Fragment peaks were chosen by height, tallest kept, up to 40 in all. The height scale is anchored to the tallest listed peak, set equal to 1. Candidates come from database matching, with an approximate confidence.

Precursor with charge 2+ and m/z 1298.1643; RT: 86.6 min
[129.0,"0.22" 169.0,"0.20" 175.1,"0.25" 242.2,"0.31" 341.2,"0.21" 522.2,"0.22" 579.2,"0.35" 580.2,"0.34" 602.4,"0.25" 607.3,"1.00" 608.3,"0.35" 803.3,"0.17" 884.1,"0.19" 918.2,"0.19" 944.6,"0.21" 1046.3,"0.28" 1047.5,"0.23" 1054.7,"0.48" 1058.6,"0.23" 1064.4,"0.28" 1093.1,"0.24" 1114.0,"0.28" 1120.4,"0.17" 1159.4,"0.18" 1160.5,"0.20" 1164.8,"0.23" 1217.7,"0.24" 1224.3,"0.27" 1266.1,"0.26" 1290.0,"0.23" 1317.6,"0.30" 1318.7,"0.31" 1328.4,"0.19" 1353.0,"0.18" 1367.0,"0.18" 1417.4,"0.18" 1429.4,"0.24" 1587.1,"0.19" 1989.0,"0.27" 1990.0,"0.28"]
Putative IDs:
  LQVEHPVTEMITGTDLVEWQ[Deamidated]LR, 0.30
Observed mass: 2594.314 Da
Peak identities:
175.1 → y_1
944.6 → y_7
1160.5 → y_9
1217.7 → y_10
1318.7 → y_11
1989.0 → y_17
242.2 → b_2
341.2 → b_3
607.3 → b_5
803.3 → b_7
1164.8 → b_10
1054.7 → y_18-H2O²⁺
579.2 → a_5
608.3 → b_5 isotope
1990.0 → y_17 isotope

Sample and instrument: The sample was digested using trypsin. The instrument in this experiment was Orbitrap Fusion; ions were fragmented by HCD. Fragments were measured at unit resolution, so match them within 0.5 m/z.